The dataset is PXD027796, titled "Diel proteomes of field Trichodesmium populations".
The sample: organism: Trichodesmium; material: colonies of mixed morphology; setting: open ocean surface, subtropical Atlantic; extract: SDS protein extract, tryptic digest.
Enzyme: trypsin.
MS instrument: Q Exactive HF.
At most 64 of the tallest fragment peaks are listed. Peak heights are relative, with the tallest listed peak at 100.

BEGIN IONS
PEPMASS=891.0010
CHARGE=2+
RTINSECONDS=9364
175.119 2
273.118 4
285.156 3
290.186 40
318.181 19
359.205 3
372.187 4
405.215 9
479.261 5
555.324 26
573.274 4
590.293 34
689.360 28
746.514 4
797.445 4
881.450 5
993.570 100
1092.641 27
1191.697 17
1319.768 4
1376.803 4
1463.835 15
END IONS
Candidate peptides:
* [Carbamidomethyl]-LFSGQVVPVIEPVSPR, 65%
* something else, 35%
What each peak is:
y1	175.119
int. SGQ	273.118
int. GQV	285.156
a2	290.186
b2	318.181
y3	359.205
int. SGQV	372.187
b3	405.215
y5	555.324
b5-NH3	573.274
b5	590.293
b6	689.360
y7	797.445
y9	993.570
y10	1092.641
y11	1191.697
y12	1319.768
y13	1376.803
y14	1463.835